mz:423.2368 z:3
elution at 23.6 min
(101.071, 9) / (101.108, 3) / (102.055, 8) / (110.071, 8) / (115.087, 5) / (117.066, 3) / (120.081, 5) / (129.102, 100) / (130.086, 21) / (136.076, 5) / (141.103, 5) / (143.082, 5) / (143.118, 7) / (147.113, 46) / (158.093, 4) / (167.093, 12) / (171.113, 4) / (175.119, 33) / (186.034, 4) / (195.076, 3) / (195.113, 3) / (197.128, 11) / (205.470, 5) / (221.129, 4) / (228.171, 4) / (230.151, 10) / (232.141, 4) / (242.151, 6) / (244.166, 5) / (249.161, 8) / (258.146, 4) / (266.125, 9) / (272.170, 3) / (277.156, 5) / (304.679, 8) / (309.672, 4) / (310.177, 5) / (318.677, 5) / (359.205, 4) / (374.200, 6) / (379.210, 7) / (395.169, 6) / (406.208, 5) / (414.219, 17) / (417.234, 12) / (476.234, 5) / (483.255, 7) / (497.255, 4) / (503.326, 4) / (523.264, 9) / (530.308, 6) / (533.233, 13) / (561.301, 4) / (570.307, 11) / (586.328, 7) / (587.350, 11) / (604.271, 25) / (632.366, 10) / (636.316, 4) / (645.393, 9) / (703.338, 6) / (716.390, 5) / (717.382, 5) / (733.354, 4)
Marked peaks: 147.11 y(1)+ +K, 503.33 y(4)+ +EVK, 632.37 y(5)+ +E, 266.13 b(2)+ +H[Carbamidomethyl]A, 395.17 b(3)+ +E, 523.26 b(4)+ +K, 318.68 b(5)++ +I, 497.26 b(8)++ +EEV, 561.30 b(9)++ +K, 129.10 y(1)-H2O+, 130.09 y(1)-NH3+, 309.67 b(5)-H2O++, 167.09 a(1)+, 417.23 prec-H2O+++, 101.11 imm. K, 102.06 imm. E, 110.07 imm. H
Best candidate: H[Carbamidomethyl]AEKIEEVKK, probability 0.45; else [Carbamidomethyl]-HAEKIEEVKK, probability 0.20; else HAE[Carbamidomethyl]KIEEVKK, probability 0.05
Localization is not certain.
Neutral mass: 1266.689 Da

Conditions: Sample species: Homo sapiens. Proteins were proteolysed with trypsin. Spectra from Q Exactive HF, fragmentation method HCD.